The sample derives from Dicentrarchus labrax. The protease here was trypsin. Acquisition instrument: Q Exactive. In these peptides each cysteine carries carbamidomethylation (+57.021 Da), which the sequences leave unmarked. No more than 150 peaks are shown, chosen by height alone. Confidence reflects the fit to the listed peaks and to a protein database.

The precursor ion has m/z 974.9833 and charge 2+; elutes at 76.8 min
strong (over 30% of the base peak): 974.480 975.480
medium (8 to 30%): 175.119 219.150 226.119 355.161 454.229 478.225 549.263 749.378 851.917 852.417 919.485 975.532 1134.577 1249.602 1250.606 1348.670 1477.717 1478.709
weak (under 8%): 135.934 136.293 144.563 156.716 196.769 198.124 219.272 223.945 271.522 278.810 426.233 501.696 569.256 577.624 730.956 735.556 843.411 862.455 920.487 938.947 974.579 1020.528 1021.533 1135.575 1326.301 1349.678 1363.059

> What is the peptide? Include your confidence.
FVPQEVDNTGITVASTDR
Estimated confidence: very strong

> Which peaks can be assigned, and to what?
- y1, 175.12
- y4, 478.23
- y5, 549.26
- y7, 749.38
- y8, 862.46
- y9, 919.49
- y10, 1020.53
- y11, 1134.58
- y12, 1249.60
- y13, 1348.67
- y14, 1477.72
- y16 2+, 851.92
- y16-NH3 2+, 843.41
- a2, 219.15
- internal PQ-CO, 198.12
- internal PQ, 226.12
- internal PQE, 355.16
- internal VPQE, 454.23
- internal PQEVD, 569.26
- y16 2+ isotope, 852.42
- y9 isotope, 920.49
- y10 isotope, 1021.53
- y11 isotope, 1135.58
- y12 isotope, 1250.61
- y13 isotope, 1349.68
- y14 isotope, 1478.71

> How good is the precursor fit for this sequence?
Calc. m/z 974.9842, error -0.9 ppm.

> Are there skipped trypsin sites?
No.

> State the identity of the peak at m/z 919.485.
m/z 919.485, ion y9, the last 9 residues (GITVASTDR), charge 1+.

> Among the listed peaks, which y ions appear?
y1, y4, y5, y7, y8, y9, y10, y11, y12, y13, y14 and y16.